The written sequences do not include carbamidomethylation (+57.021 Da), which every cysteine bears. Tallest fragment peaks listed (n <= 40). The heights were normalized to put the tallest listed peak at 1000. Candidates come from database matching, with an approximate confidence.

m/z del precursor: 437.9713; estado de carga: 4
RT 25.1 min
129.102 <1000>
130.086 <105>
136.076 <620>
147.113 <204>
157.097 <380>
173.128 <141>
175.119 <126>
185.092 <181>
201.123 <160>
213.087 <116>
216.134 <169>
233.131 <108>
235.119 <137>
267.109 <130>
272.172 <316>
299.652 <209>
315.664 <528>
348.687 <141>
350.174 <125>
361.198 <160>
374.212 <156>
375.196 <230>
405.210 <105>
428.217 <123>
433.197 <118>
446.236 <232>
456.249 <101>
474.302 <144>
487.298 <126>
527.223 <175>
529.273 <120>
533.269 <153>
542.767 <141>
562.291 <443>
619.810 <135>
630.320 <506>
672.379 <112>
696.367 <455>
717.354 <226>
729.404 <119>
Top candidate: YPHEVPDSKPSDHLK
Match confidence: 90%
Other candidates: -
Formula: C78H117N21O25 | Monoisotopic mass: 1747.8529 Da | Error: +1.8 ppm | Bonds covered: 6 of 14 | Protein's organism: Homo sapiens | Neutral mass: 1747.856 Da | Order taken from the database: P2-E4, P6-D7, S8-K9, P10-L14
Annotated peaks:
mz,ion
147.113,y(1)
696.367,y(6)
348.687,y(6)^2
456.249,y(8)^2
562.291,y(10)^2
375.196,y(10)^3
529.273,y(14)^3
527.223,b(4)
129.102,y(1)-H2O
130.086,y(1)-NH3
233.131,a(2)
428.217,internal PDSK
136.076,imm(Y)
Further peaks fit a co-eluting peptide: FGNALAQR [z=2] - y(1) 175.119, y(3) 374.212, y(4) 487.298, y(6) 672.379, y(7) 729.404

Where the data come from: Material from Homo sapiens was analysed. The digestion used trypsin. Frag. method: HCD.